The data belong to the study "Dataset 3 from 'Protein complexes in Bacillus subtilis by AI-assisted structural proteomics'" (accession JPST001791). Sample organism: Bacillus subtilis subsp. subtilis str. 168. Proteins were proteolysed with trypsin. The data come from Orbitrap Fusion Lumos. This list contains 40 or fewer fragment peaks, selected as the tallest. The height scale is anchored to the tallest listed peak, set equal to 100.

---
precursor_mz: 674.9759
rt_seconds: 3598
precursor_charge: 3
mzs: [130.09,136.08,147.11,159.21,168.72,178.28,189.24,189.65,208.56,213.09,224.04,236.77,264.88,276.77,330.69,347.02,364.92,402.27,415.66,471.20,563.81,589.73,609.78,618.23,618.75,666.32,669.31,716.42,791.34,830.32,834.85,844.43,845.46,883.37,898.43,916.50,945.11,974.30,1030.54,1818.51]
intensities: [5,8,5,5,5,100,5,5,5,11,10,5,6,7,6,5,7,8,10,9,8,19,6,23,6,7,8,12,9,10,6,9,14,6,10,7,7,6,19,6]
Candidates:
#1 HEGFM[+15.9949]PDYNAEDLDIIK (prob. 99%)
Mods: oxidation on M5; Formula: C89H131N21O31S; Mass error: +0.9 ppm; Intensity explained: 33%; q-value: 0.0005; Source protein: 6-phospho-beta-glucosidase GmuD (gmuD, O05508); Protein positions: 273-289; Observed mass: 2021.906 Da; Stretches of unproven order: H1-F4, P6-D7, D12-I16
Fragment assignments: {"130.09": "y1-NH3", "136.08": "immonium Y", "147.11": "y1", "415.66": "b7++", "471.20": "b4", "589.73": "b10++", "618.23": "b5", "716.42": "y6", "830.32": "b7", "845.46": "y7", "916.50": "y8", "1030.54": "y9"}